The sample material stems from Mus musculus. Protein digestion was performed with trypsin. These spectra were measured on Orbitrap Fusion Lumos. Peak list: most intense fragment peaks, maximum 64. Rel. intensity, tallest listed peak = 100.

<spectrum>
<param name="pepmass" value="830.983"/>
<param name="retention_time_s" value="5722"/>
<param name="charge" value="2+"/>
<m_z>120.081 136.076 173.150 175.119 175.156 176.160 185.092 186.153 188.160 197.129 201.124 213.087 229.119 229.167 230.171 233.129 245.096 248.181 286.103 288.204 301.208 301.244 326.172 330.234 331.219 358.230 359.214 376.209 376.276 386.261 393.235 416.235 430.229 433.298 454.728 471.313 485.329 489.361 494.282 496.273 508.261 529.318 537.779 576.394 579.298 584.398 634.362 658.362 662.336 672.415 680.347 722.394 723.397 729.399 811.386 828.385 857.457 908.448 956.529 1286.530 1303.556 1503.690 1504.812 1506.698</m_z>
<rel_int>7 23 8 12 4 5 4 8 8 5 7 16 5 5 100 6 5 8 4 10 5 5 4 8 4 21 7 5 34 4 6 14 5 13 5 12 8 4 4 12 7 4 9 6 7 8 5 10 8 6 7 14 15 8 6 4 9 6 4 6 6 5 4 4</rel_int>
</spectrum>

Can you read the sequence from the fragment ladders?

Precursor m/z = 830.983, charge = 2+, neutral mass = 1659.951 Da.

Here is the y series, read from the C-terminus and starting from water plus a proton (19.018):
y1 376.276: +357.258 = K(+229.16)
y2 489.361: +113.085 = L/I
y3 576.394: +87.033 = S
Difference between MH+ and the last y ion: 1084.56 = a gap (residues unknown)

The b ions, taken from the N-terminus, build up from a proton (1.007):
b1 301.208: +300.201 = A with the terminal +229.16
b2 416.235: +115.027 = D
b3 529.318: +113.083 = L/I
b4 658.362: +129.044 = E
b5 729.399: +71.037 = A
b6 857.457: +128.058 = Q
b7 956.529: +99.072 = V

The complement of y 576.394 lies 129.04 from b 956.529: E

The matched peptide is (+229.16)-ADLEAQVESLK(+229.16), calculated mass 1659.945 Da. Telling L from I takes more than these masses.

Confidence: very high, 99%
What each peak is:
ion	m/z
y1	376.276
y2	489.361
y3	576.394
b1	301.208
b2	416.235
b3	529.318
b4	658.362
b5	729.399
b6	857.457
b7	956.529
whole tag	230.171